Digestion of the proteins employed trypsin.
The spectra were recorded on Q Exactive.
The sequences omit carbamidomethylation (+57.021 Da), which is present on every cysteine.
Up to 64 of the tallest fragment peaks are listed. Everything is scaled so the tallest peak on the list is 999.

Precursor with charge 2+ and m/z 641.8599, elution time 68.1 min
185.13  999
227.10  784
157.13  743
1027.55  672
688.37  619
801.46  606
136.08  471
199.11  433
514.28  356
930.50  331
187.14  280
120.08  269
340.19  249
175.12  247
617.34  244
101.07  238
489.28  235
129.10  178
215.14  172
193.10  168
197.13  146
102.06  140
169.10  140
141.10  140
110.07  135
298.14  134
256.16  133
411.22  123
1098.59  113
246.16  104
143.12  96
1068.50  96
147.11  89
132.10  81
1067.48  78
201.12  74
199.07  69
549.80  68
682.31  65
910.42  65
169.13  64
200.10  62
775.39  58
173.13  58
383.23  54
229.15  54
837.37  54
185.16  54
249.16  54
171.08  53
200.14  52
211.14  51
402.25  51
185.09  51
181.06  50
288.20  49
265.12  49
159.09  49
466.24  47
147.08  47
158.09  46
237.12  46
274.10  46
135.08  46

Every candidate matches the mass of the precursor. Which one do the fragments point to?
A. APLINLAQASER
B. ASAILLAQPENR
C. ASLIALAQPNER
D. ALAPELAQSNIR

The peptide is ALAPELAQSNIR (D). Matched b and y ions by option: 2 for A, 1 for B, 1 for C and 14 for D.

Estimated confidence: 99%
Fragment annotation: 101.07 (immonium Q); 102.06 (immonium E); 141.10 (internal-AP-CO); 157.13 (a(2)); 158.09 (y(1)-NH3); 169.10 (internal-AP); 175.12 (y(1)); 185.13 (b(2)); 199.11 (internal-PE-CO); 200.10 (internal-AQ); 227.10 (internal-PE); 256.16 (b(3)); 288.20 (y(2)); 298.14 (internal-APE); 340.19 (internal-PEL); 402.25 (y(3)); 411.22 (internal-LAPE); 489.28 (y(4)); 514.28 (y(9)^2+); 549.80 (y(10)^2+); 617.34 (y(5)); 688.37 (y(6)); 801.46 (y(7)); 930.50 (y(8)); 1027.55 (y(9)); 1098.59 (y(10))